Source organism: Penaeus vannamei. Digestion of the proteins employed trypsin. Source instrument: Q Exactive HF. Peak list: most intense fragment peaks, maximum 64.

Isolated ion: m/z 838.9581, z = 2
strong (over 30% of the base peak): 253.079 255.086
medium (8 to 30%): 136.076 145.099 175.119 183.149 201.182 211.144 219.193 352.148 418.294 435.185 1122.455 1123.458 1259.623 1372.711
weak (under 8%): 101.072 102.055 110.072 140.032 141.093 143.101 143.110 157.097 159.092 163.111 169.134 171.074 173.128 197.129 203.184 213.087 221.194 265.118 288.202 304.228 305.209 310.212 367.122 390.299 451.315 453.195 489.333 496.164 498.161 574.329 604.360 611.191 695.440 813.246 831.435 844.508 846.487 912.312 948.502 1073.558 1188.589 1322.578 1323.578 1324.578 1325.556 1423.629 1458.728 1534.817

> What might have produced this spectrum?
[+304.2054]-LADLEQELQSAR (0.99)

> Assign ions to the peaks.
immonium Q (101.072), immonium E (102.055), y1 (175.119), a1 (390.299), b1 (418.294), b2 (489.333), y5 (574.329), b3 (604.360), y7 (831.435), b5 (846.487), y9 (1073.558), y10 (1188.589), y11 (1259.623)